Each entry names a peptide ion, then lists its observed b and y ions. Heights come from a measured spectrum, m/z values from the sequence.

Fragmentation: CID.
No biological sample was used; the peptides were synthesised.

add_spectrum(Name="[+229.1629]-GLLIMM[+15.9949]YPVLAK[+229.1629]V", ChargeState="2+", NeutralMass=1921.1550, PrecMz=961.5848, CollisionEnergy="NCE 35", peak_list=[(400.2757,29,"b2"),(475.3441,14,"y2"),(513.3598,86,"b3"),(546.3813,29,"y3"),(626.4438,71,"b4"),(659.4653,29,"y4"),(757.4844,71,"b5"),(758.5338,29,"y5"),(818.4926,29,"y12^2+"),(855.5865,100,"y6"),(903.0453,71,"b12^2+"),(904.5198,43,"b6"),(1018.6498,43,"y7"),(1067.5831,43,"b7"),(1165.6852,14,"y8"),(1296.7257,43,"y9"),(1409.8098,14,"y10"),(1522.8938,14,"y11")])

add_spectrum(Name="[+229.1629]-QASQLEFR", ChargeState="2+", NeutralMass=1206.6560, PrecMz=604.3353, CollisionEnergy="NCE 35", peak_list=[(175.1190,6,"y1"),(322.1874,57,"y2"),(358.2288,29,"b1"),(429.2659,16,"b2"),(451.2299,4,"y3"),(516.2979,9,"b3"),(564.3140,6,"y4"),(644.3565,30,"b4"),(692.3726,4,"y5"),(757.4406,30,"b5"),(779.4046,18,"y6"),(850.4418,42,"y7"),(886.4832,100,"b6"),(1033.5516,23,"b7")])

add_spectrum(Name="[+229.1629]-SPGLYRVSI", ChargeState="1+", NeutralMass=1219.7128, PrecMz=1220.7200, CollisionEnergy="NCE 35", peak_list=[(414.2550,2,"b2"),(471.2765,6,"b3"),(474.3035,3,"y4"),(584.3605,31,"b4"),(637.3668,6,"y5"),(747.4238,35,"b5"),(750.4509,6,"y6"),(807.4723,4,"y7"),(903.5250,79,"b6"),(904.5251,85,"y8"),(1002.5934,35,"b7"),(1089.6254,100,"b8")])

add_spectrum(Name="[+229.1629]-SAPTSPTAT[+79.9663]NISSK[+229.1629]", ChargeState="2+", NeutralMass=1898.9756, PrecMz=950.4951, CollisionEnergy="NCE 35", peak_list=[(317.2022,18,"b1"),(376.2757,46,"y1"),(388.2393,52,"b2"),(463.3078,22,"y2"),(485.2921,4,"b3"),(515.2626,4,"y7^2+"),(550.3398,43,"y3"),(565.7864,3,"y8^2+"),(586.3398,16,"b4"),(614.3128,9,"y9^2+"),(657.8289,5,"y10^2+"),(663.4238,14,"y4"),(673.3718,62,"b5"),(708.3527,6,"y11^2+"),(756.8790,8,"y12^2+"),(770.4246,15,"b6"),(777.4668,100,"y5"),(792.3976,18,"y13^2+"),(871.4723,22,"b7"),(942.5094,52,"b8"),(958.4808,3,"y6"),(1029.5179,7,"y7"),(1123.5234,4,"b9"),(1130.5656,27,"y8"),(1227.6184,46,"y9"),(1237.5663,5,"b10"),(1314.6504,5,"y10"),(1350.6504,19,"b11"),(1415.6980,21,"y11"),(1437.6824,1,"b12"),(1512.7509,29,"y12"),(1524.7145,9,"b13"),(1583.7880,6,"y13")])